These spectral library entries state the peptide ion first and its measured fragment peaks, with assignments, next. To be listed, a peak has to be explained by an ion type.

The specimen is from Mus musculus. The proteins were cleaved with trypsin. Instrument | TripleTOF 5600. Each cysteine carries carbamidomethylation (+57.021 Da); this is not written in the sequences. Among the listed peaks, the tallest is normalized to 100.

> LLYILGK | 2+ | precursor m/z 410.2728
136.079 34 immonium Y
147.115 6 y_1
199.183 21 a_2
204.137 26 y_2
227.177 9 b_2
317.222 47 y_3
390.238 8 b_3
430.312 22 y_4
503.326 3 b_4
593.370 100 y_5
706.461 15 y_6
Conf.: 99%

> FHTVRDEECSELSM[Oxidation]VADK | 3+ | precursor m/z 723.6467
257.142 4 a_2
285.130 3 b_2
333.178 3 y_3
378.698 1 b_6++
432.250 2 y_4
579.270 2 y_5
602.309 2 y_6-CH4SO
622.266 1 b_10-H2O++
666.312 5 y_6
686.790 4 b_11-H2O++
695.779 3 b_11++
717.638 2 precursor-H2O+++
779.394 4 y_7
885.399 2 b_7
892.381 2 y_15++
908.430 2 y_8
910.913 4 y_16-CH4SO++
933.919 1 y_16-H2O++
942.910 10 y_16++
995.464 2 y_9
997.428 1 b_8-NH3
1014.473 3 b_8
1243.492 1 b_10-H2O
1261.523 2 b_10
1390.542 3 b_11
2021.849 2 y_17
2168.942 100 precursor
Conf.: 99%